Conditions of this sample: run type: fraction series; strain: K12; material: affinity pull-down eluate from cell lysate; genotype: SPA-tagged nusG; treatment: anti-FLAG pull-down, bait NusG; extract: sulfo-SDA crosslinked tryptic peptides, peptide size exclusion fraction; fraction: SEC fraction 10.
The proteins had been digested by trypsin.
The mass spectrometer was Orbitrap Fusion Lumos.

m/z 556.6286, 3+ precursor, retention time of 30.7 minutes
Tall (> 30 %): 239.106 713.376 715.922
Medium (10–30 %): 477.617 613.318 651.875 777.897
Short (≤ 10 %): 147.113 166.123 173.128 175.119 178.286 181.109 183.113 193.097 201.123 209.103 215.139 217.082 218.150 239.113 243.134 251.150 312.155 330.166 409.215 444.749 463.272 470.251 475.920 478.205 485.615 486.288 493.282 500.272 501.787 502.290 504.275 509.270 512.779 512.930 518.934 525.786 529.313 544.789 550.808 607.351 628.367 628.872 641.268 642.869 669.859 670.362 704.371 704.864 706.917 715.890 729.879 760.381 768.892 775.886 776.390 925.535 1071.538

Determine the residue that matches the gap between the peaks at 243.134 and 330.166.
The gap comes to 87.032. The residue that fits is serine (S), residue mass 87.032.

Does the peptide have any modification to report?
No, there is none to report.

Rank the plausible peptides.
  IESLHAEREVLSER, probability 0.99

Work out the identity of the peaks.
  175.119 y1+
  504.275 y4+
  444.749 y7++
  509.270 y8++
  544.789 y9++
  613.318 y10++
  669.859 y11++
  713.376 y12++
  475.920 y12+++
  777.897 y13++
  518.934 y13+++
  243.134 b2+
  330.166 b3+
  1071.538 y9-NH3+
  704.371 y12-H2O++
  704.864 y12-NH3++
  768.892 y13-H2O++
  312.155 b3-H2O+
  215.139 a2+
  670.362 y11++ isotope